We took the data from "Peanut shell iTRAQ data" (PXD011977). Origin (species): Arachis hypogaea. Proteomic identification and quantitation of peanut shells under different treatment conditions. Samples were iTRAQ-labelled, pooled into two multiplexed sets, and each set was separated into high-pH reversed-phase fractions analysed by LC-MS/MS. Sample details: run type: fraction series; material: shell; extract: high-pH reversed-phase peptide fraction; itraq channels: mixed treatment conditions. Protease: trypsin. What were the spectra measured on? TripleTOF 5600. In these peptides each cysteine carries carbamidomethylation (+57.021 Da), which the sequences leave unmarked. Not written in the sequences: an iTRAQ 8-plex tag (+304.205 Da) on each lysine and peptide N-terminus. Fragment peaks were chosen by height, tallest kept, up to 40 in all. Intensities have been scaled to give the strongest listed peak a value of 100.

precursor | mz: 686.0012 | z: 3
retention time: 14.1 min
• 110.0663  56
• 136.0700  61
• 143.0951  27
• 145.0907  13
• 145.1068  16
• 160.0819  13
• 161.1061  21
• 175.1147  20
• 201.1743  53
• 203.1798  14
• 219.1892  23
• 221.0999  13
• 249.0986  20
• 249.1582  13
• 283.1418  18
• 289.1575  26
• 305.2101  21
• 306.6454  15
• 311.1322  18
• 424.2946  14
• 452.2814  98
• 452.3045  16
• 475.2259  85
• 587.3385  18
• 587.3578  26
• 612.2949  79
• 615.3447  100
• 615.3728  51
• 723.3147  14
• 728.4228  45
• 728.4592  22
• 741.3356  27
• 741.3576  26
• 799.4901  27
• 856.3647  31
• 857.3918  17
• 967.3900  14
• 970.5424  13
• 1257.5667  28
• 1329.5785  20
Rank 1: FYIAGNTEDEHGEGGR
P(correct): 99%
Precursor mass error: +10.6 ppm
Matched intensity: 49%
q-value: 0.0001
Precursor neutral mass: 2054.982 Da
Order not shown by the fragments: A4-N6, T7-E8, G12-E13, G14-R16
Identified fragments:
• 110.0663  56 <?>
• 136.0700  61 <?>
• 143.0951  27 <?>
• 145.0907  13 <?>
• 145.1068  16 <?>
• 160.0819  13 <?>
• 161.1061  21 <?>
• 175.1147  20 <?>
• 201.1743  53 <?>
• 203.1798  14 <?>
• 219.1892  23 <?>
• 221.0999  13 <?>
• 249.0986  20 <?>
• 249.1582  13 <?>
• 283.1418  18 <?>
• 289.1575  26 <y3>
• 305.2101  21 <intact tag>
• 306.6454  15 <y6^2+>
• 311.1322  18 <?>
• 424.2946  14 <a1>
• 452.2814  98 <b1>
• 452.3045  16 <?>
• 475.2259  85 <y5>
• 587.3385  18 <?>
• 587.3578  26 <a2>
• 612.2949  79 <y6>
• 615.3447  100 <b2>
• 615.3728  51 <?>
• 723.3147  14 <y7-H2O>
• 728.4228  45 <b3>
• 728.4592  22 <?>
• 741.3356  27 <y7>
• 741.3576  26 <?>
• 799.4901  27 <?>
• 856.3647  31 <y8>
• 857.3918  17 <?>
• 967.3900  14 <y9-H2O>
• 970.5424  13 <b6>
• 1257.5667  28 <?>
• 1329.5785  20 <?>